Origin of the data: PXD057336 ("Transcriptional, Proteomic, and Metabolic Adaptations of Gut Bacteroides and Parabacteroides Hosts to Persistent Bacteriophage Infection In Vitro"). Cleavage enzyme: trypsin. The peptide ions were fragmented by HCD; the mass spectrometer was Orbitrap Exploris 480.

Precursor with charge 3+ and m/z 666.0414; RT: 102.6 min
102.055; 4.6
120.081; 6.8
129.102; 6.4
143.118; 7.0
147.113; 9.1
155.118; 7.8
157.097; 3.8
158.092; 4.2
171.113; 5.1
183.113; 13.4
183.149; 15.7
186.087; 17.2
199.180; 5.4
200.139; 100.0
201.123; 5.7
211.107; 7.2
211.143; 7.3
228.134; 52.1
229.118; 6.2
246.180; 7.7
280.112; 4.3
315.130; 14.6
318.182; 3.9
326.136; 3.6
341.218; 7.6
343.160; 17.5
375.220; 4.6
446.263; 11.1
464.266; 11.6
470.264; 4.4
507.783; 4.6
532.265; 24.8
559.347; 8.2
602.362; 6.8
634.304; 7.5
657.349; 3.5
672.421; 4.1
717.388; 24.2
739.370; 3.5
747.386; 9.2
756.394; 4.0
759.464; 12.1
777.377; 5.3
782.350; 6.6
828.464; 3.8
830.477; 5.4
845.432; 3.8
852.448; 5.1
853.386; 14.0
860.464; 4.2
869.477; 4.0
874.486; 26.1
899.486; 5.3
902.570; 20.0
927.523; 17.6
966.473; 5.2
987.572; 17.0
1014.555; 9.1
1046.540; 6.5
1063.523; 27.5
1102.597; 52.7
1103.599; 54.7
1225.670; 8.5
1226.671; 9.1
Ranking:
1) NLLENTALLSPIN[Deamidated]GVVTAR | near certain
PTMs: deamidation on N13
Molecular formula: C87H150N24O29
Calculated mass: 1995.1001 Da
Mass error: +1.2 ppm
Bonds covered: 10 of 18
Precursor neutral mass: 1995.102 Da
Matched peaks: E immonium (102.055), y1-NH3 (158.092), a2 (200.139), b2-NH3 (211.107), b2 (228.134), b3 (341.218), y9(2+) (464.266), b4 (470.264), y10(2+) (507.783), y6 (602.362), y7 (717.388), b7-NH3 (739.370), b7 (756.394), y16(2+) (828.464), y8 (830.477), b8-NH3 (852.448), b8 (869.477), y9 (927.523), y10 (1014.555)